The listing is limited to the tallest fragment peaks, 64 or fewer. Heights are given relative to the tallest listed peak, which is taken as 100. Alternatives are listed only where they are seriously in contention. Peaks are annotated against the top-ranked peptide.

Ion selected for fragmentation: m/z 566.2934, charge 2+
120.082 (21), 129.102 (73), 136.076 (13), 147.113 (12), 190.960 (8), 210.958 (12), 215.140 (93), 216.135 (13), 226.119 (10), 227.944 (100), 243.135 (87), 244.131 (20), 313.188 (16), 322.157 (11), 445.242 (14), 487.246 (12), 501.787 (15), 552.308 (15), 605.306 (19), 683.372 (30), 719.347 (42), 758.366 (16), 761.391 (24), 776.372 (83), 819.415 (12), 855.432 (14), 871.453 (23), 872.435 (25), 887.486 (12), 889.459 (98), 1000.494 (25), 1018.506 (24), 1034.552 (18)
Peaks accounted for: 147.113: y1 +K; 605.306: y5; 719.347: y7 +GG; 776.372: y8 +G; 889.459: y9 +L; 1018.506: y10 +E; 243.135: b2 +LE; 129.102: y1-H2O; 244.131: y2-NH3; 872.435: y9-NH3; 1000.494: y10-H2O; 215.140: a2
Match: LELGGGPW(kyn)GNK - 85%
Modifications: oxidation to kynurenine on W8 | Formula: C50H78N14O16 | Error: +0.2 ppm | Share of listed intensity explained: 60% | Measured neutral mass: 1130.572 Da

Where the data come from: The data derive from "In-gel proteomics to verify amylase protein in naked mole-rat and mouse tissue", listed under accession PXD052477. The study's record names Mus musculus and Heterocephalus glaber. The sample: extract: in-gel tryptic digest. The enzyme used for digestion was trypsin. Run on Orbitrap Exploris 480, fragmented with HCD.